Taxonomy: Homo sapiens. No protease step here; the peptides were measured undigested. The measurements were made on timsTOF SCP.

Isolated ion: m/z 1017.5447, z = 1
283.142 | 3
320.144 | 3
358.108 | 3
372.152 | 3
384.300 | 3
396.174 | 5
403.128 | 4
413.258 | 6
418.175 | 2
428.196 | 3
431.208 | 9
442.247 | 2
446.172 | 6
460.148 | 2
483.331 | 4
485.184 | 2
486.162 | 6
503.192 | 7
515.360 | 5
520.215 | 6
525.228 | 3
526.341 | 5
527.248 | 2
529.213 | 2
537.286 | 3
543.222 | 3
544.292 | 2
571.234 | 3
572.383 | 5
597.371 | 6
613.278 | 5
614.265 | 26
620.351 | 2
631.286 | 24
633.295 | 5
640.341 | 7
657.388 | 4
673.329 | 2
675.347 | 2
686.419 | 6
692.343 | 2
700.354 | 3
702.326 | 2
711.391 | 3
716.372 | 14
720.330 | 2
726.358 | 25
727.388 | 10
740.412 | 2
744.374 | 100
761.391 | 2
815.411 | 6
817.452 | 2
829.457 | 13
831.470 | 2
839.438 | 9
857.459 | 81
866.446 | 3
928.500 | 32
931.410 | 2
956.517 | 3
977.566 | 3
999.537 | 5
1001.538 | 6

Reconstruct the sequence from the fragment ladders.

With m/z 1017.5447 and charge 1+, the precursor has a neutral mass of 1016.537 Da.

y fragments, read from the C-terminus, starting with one water and one proton (19.018):
y? 515.360: +496.342 = residues not identified by this step
y? 572.383: +57.023 = G
y? 686.419: +114.036 = N
y? 817.452: +131.033 = M
Interval from the last y ion to the full peptide (MH+): 200.09 = a gap (could be A + E, in either order)

Beginning at a proton (1.007), read the b ions from the N-terminus:
b? 446.172: +445.165 = residues not identified by this step
b? 503.192: +57.020 = G
b? 631.286: +128.094 = K
b? 744.374: +113.088 = L/I
b? 857.459: +113.085 = L/I
b? 928.500: +71.041 = A
Final b -> MH+ less water: 71.03 = A

From these steps alone: [200.09]MNGKLLAA. Any L could be I.

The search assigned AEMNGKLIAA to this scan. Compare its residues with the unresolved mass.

200.09 = AE (calculated 200.080)
Whole peptide: calculated 1016.532 Da, measured 1016.537.

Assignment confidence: near certain, 99%
Matched peaks: 744.374 = b(7) | 857.459 = b(8) | 928.500 = b(9) | 614.265 = b(6)-NH3 | 726.358 = b(7)-H2O | 631.286 = b(6) | 716.372 = a(7) | 829.457 = a(8) | 431.208 = int(MNGK) | 839.438 = b(8)-H2O | 503.192 = b(5) | 446.172 = b(4) | 486.162 = b(5)-NH3 | 413.258 = int(NGKL) | 686.419 = y(7) | 999.537 = precursor-H2O | 613.278 = b(6)-H2O | 572.383 = y(6) | 515.360 = y(5) | 418.175 = a(4) | 485.184 = b(5)-H2O | 817.452 = y(8)